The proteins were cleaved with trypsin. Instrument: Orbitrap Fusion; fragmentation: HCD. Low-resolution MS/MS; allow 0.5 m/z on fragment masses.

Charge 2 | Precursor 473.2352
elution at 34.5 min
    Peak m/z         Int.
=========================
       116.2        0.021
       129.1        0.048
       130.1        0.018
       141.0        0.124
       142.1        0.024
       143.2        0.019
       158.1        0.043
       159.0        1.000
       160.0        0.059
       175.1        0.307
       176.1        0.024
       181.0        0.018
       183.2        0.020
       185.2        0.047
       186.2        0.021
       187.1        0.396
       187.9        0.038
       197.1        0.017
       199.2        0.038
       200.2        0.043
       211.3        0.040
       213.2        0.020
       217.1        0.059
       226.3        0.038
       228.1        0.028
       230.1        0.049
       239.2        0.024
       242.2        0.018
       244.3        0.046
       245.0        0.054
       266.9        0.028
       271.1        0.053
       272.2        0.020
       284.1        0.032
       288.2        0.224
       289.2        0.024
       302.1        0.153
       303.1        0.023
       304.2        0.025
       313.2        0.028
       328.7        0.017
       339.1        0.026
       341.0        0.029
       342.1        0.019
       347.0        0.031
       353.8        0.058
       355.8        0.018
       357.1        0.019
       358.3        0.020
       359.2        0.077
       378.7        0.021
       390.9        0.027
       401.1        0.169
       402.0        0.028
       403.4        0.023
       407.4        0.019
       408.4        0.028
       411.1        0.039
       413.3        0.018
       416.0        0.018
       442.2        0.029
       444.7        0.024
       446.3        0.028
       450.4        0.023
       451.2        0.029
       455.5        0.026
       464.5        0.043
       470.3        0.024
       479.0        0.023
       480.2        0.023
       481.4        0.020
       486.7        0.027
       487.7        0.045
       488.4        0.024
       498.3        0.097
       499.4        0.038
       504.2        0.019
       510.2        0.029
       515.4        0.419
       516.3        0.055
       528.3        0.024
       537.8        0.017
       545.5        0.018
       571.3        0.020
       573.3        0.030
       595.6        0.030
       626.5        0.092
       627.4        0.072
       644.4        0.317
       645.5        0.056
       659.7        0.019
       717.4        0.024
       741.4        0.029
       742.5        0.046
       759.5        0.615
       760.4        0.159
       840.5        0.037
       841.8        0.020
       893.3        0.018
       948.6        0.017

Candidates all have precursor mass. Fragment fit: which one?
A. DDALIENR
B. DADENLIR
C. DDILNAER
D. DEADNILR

B, which is DADENLIR.

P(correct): 0.99
Labelled peaks: 159.0 a2 | 759.5 y6 | 515.4 y4 | 187.1 b2 | 644.4 y5 | 175.1 y1 | 288.2 y2 | 401.1 y3 | 760.4 y6 isotope | 302.1 b3 | 498.3 y4-NH3 | 626.5 y5-H2O | 645.5 y5 isotope | 516.3 y4 isotope | 271.1 y2-NH3 | 158.1 y1-NH3 | 499.4 y4-NH3 isotope | 284.1 b3-H2O | 741.4 y6-H2O | 402.0 y3 isotope